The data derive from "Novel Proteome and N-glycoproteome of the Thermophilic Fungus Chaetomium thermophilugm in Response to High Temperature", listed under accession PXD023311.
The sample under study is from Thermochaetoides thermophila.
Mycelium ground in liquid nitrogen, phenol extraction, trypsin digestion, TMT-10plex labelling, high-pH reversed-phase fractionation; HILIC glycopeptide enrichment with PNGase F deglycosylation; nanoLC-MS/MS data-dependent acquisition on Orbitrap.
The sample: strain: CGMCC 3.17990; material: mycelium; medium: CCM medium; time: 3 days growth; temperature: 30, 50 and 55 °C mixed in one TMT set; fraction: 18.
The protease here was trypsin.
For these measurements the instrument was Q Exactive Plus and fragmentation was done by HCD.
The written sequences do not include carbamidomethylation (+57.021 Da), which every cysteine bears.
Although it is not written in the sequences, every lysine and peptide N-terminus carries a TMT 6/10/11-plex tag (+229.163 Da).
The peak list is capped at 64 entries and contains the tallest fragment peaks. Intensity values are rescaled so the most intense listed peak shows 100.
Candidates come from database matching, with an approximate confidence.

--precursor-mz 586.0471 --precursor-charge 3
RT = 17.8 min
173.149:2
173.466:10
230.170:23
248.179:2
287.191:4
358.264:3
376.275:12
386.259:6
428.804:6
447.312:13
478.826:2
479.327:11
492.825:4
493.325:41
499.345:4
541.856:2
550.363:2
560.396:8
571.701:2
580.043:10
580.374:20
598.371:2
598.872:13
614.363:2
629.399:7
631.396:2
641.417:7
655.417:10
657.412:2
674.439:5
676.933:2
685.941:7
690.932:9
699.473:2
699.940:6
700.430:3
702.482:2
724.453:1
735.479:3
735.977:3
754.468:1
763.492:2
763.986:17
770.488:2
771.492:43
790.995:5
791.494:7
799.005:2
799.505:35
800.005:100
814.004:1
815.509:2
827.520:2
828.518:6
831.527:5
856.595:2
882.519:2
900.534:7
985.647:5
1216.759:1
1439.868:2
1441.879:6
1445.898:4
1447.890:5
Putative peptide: GVLKEPNLAK [confident, 99%]
Modified residues: only the fixed ones; Chemical formula: C72[13C]12H145N16[15N]3O20; Cleavages seen: 9 of 9; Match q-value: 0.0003; From protein: Peptidase C14 caspase domain-containing protein (CTHT_0074520, G0SI51); Organism: Chaetomium thermophilum; Order taken from the database: none
Assigned peaks: 376.275 y1, 447.312 y2, 560.396 y3, 674.439 y4, 771.492 y5, 900.534 y6, 629.399 y7(2+), 685.941 y8(2+), 735.479 y9(2+), 287.191 b1, 386.259 b2, 499.345 b3, 856.595 b4, 428.804 b4(2+), 985.647 b5, 493.325 b5(2+), 541.856 b6(2+), 598.872 b7(2+), 655.417 b8(2+), 690.932 b9(2+), 657.412 y4-NH3, 754.468 y5-NH3, 882.519 y6-H2O, 676.933 y8-H2O(2+), 358.264 a2, 580.043 p-H2O(3+), 580.374 p-NH3(3+), 230.170 cleaved tag, 735.977 y9(2+) 13C